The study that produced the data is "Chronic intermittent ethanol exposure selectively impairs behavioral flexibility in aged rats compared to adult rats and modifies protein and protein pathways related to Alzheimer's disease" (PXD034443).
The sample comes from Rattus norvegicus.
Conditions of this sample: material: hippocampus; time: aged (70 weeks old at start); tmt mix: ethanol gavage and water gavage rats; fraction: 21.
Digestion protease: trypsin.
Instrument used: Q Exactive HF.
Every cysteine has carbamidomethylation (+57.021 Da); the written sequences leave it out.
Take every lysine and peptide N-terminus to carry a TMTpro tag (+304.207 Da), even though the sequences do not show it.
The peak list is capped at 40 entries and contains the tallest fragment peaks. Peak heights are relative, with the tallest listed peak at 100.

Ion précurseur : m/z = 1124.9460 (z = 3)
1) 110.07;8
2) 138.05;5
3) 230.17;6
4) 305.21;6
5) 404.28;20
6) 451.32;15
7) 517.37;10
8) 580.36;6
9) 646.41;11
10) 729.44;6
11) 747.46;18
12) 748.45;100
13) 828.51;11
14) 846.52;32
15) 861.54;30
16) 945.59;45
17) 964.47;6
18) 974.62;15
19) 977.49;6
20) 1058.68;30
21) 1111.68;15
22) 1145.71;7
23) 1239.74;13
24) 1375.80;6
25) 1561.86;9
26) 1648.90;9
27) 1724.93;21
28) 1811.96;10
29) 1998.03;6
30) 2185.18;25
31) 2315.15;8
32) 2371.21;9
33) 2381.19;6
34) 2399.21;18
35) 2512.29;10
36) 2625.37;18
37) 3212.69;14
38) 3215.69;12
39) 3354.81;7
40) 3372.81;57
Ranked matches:
#1 VIETVVISETGESPECVGAHLLPAEK (confidence 0.99)
Elemental formula: C136[13C]14H248N32[15N]4O48S
Monoisotopic mass: 3371.8144 Da
Mass error: +0.5 ppm
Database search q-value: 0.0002
From protein: A-kinase anchor protein 12 (Akap12, Q5QD51)
Species: Rattus norvegicus
Annotation:
1) 110.07;8 = imm H
2) 138.05;5 = none
3) 230.17;6 = none
4) 305.21;6 = cleaved tag
5) 404.28;20 = b1
6) 451.32;15 = y1
7) 517.37;10 = b2
8) 580.36;6 = y2
9) 646.41;11 = b3
10) 729.44;6 = b4-18
11) 747.46;18 = b4
12) 748.45;100 = y4
13) 828.51;11 = b5-18
14) 846.52;32 = b5
15) 861.54;30 = y5
16) 945.59;45 = b6
17) 964.47;6 = none
18) 974.62;15 = y6
19) 977.49;6 = none
20) 1058.68;30 = b7
21) 1111.68;15 = y7
22) 1145.71;7 = b8
23) 1239.74;13 = y9
24) 1375.80;6 = b10
25) 1561.86;9 = b12
26) 1648.90;9 = b13
27) 1724.93;21 = y13
28) 1811.96;10 = y14
29) 1998.03;6 = y16
30) 2185.18;25 = none
31) 2315.15;8 = y19
32) 2371.21;9 = a20
33) 2381.19;6 = b20-18
34) 2399.21;18 = b20
35) 2512.29;10 = b21
36) 2625.37;18 = b22
37) 3212.69;14 = none
38) 3215.69;12 = none
39) 3354.81;7 = none
40) 3372.81;57 = prec